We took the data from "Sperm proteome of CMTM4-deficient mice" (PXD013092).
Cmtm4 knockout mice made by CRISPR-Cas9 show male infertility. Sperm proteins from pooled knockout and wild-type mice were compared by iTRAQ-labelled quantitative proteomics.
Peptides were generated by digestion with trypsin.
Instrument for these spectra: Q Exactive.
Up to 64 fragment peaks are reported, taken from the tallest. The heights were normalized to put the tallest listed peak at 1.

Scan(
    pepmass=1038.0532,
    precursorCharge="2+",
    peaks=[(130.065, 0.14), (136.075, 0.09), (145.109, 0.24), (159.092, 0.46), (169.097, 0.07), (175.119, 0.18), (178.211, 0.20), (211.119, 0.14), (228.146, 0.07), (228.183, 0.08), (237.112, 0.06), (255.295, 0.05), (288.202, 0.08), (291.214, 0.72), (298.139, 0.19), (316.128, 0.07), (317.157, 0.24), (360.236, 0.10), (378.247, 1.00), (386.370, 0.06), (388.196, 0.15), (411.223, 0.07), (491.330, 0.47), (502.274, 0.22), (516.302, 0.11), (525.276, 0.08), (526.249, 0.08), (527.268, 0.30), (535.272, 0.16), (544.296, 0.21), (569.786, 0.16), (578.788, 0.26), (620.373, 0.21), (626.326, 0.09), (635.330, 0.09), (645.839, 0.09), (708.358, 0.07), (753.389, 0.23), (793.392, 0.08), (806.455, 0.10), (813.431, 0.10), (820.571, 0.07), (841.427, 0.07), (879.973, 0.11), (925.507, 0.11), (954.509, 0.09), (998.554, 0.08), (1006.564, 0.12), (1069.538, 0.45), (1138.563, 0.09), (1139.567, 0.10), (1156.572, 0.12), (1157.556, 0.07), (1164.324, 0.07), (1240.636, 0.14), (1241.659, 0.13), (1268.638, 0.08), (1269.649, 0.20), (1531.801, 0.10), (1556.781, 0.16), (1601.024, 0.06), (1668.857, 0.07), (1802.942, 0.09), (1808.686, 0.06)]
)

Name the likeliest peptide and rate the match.
[iTRAQ4plex]-GDARPAEIDSLWEISK[iTRAQ4plex] (prob. 0.99)

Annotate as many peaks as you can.
145.109,whole tag
159.092,imm(W)
169.097,int. PA
228.146,int. AR
291.214,y1
298.139,int. PAE
316.128,int. WE
317.157,b2
360.236,y2-18
378.247,y2
388.196,b3
411.223,int. PAEI
491.330,y3
516.302,a4
526.249,int. PAEID
527.268,b4-17
535.272,b9^2
544.296,b4
569.786,b10-18^2
578.788,b10^2
620.373,y4
626.326,b11-18^2
635.330,b11^2
806.455,y5
813.431,a7
841.427,b7
879.973,y14^2
954.509,b8
1006.564,y7
1069.538,b9
1138.563,b10-18
1139.567,b10-18+i
1156.572,b10
1241.659,a11
1269.649,b11
1531.801,y12

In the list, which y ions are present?
y1, y2, y3, y4, y5, y7, y12 and y14.

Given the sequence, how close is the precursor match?
Taking 1038.0542 as the calculated m/z, the error equals -1.0 ppm.